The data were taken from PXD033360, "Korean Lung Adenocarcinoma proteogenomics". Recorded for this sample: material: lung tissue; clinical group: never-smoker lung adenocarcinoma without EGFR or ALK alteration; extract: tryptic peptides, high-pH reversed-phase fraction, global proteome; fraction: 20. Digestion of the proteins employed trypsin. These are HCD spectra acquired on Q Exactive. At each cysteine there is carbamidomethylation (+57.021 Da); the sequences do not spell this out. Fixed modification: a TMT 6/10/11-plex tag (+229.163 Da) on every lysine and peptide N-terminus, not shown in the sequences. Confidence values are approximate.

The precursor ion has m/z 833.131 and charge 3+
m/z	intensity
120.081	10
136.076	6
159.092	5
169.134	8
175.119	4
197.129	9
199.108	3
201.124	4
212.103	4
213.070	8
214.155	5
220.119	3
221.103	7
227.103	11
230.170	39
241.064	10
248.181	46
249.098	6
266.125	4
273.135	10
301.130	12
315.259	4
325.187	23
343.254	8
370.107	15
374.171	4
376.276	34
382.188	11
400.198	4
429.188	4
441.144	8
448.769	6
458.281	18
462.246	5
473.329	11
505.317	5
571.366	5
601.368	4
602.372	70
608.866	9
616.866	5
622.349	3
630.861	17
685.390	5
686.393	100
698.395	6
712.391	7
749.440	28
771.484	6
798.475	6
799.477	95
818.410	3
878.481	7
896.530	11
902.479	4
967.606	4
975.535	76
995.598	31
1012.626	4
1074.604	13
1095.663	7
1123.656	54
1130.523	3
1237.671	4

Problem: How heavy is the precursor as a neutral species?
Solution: (m/z − 1.00728) × 3 = 2496.371 Da.

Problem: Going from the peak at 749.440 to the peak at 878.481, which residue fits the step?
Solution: A gap of 129.041 fits glutamate (E), residue mass 129.043.

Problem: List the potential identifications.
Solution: LDLDIPVQHYVPEFPEK, probability 99%

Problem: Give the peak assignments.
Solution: 376.276 [y1+ +K], 505.317 [y2+ +E], 602.372 [y3+ +P], 749.440 [y4+ +F], 878.481 [y5+ +E], 975.535 [y6+ +P], 1074.604 [y7+ +V], 1237.671 [y8+ +Y], 343.254 [b1+ +L], 458.281 [b2+ +D], 571.366 [b3+ +L], 686.393 [b4+ +D], 799.477 [b5+ +I], 896.530 [b6+ +P], 995.598 [b7+ +V], 1123.656 [b8+ +Q], 630.861 [b9++ +H], 712.391 [b10++ +Y], 622.349 [b9-NH3++], 315.259 [a1+], 771.484 [a5+], 967.606 [a7+], 1095.663 [a8+], 169.134 [internal-PV-CO], 197.129 [internal-PV], 199.108 [internal-PE-CO], 227.103 [internal-PE], 266.125 [internal-QH], 273.135 [internal-HY-CO], 301.130 [internal-HY], 325.187 [internal-PVQ], 374.171 [internal-PEF], 400.198 [internal-HYV], 429.188 [internal-QHY], 462.246 [internal-PVQH], 120.081 [imm F], 136.076 [imm Y], 230.170 [tag ion]

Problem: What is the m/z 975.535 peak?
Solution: The ion at m/z 975.535 is y6+, corresponding to the last 6 residues (PEFPEK), charge 1+.

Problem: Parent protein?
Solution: Serine beta-lactamase-like protein LACTB, mitochondrial (LACTB, P83111), residues 183 to 199.

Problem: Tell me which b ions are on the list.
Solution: b1, b2, b3, b4, b5, b6, b7, b8, b9 and b10.

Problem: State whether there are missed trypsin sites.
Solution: None were missed.